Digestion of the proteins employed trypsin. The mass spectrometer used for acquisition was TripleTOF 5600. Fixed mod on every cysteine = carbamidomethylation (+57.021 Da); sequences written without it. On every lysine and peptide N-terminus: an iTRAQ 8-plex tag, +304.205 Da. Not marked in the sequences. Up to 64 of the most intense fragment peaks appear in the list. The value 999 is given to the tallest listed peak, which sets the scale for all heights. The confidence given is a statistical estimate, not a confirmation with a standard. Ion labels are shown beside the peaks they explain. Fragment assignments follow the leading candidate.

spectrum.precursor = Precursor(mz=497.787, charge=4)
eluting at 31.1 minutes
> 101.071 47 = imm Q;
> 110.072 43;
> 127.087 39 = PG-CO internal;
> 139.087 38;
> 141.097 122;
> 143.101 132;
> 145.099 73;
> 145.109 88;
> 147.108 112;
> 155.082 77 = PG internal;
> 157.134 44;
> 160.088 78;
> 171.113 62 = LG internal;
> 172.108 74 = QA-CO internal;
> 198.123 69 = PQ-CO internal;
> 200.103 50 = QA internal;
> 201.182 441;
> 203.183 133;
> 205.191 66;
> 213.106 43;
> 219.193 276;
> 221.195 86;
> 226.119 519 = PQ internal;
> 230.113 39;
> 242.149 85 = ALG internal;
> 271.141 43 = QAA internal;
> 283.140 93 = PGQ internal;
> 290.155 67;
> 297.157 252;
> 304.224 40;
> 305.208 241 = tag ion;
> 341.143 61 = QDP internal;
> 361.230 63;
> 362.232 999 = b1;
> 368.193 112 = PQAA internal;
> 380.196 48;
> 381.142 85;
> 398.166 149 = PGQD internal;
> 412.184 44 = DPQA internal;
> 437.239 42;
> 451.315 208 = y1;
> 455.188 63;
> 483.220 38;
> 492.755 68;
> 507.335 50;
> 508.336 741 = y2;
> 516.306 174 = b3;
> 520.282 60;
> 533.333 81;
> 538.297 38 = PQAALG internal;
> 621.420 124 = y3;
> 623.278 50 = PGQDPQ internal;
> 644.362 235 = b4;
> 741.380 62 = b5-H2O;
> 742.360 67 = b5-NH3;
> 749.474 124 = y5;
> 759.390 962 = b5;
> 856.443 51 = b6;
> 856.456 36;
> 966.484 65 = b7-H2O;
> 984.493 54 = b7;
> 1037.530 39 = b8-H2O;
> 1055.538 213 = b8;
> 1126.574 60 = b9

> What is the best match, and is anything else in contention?
GPGQDPQAALGALGK
Probability: 99%
Not ruled out: -

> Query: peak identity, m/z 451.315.
That peak, m/z 451.315, is y1: the last residue (K), charge 1+.

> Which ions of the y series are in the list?
y1, y2, y3 and y5.

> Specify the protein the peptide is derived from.
Valine--tRNA ligase (Vars1, Q9Z1Q9), residues 123 to 137.